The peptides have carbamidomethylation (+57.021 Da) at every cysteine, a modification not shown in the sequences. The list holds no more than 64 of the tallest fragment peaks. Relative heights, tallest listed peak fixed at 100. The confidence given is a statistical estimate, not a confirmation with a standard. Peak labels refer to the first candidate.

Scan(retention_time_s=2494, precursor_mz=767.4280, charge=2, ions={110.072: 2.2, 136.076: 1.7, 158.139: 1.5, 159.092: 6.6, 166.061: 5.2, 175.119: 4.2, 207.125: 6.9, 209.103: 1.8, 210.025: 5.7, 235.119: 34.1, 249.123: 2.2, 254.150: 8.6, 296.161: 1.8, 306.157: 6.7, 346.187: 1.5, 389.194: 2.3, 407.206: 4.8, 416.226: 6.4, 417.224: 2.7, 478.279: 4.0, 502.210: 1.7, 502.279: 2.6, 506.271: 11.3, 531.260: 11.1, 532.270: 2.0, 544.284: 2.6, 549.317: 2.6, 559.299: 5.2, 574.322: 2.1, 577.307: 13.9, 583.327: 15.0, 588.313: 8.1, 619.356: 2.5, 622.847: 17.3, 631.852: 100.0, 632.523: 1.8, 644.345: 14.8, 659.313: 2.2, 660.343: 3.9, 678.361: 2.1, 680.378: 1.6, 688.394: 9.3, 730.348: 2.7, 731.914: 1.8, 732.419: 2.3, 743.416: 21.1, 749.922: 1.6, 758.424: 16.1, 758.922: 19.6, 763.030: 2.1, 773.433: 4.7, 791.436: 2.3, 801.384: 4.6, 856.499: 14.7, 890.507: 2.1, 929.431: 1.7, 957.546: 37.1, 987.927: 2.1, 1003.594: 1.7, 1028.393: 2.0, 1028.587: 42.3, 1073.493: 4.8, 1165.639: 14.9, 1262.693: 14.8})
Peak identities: y1 175.119, y3 417.224, y4 531.260, y5 644.345, y6 743.416, y7 856.499, y8 957.546, y9 1028.587, y10 1165.639, y10^2 583.327, y11 1262.693, y11^2 631.852, y12^2 688.394, y13^2 731.914, b5 506.271, b6 577.307, b7 678.361, b8 791.436, b9 890.507, b10 1003.594, b13^2 680.378, y10-H2O^2 574.322, y11-H2O^2 622.847, b3-H2O 254.150, b6-H2O 559.299, b7-H2O 660.343, b8-H2O 773.433, a5 478.279, a6 549.317, precursor-H2O^2 758.424, precursor-NH3^2 758.922, PH-CO internal 207.125, HA internal 209.103, PH internal 235.119, PHA internal 306.157, PHAT internal 407.206, PHATIV internal 619.356, Imm-H 110.072, y13^2+i 732.419
Best match: ASLPHATIVLNQNR 0.99
Calculated monoisotopic mass: 1532.8423 Da
Cleavages seen: 12 of 13
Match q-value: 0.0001
Source protein: Putative ATP-dependent Clp protease proteolytic subunit-like (clpR, P74466)
Taxon: Synechocystis sp.
Residues the ladder does not order: Q12-N13

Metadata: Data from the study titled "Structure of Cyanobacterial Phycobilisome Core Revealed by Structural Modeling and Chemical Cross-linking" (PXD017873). Derived from Synechocystis sp. PCC 6803 substr. GT-S. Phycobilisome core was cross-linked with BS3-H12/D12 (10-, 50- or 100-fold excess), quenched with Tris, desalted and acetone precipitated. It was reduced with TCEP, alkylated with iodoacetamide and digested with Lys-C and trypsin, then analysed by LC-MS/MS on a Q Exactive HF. Sample conditions: treatment: BS3 chemical cross-linking. Proteins were cut into peptides with trypsin. Spectra from Q Exactive HF.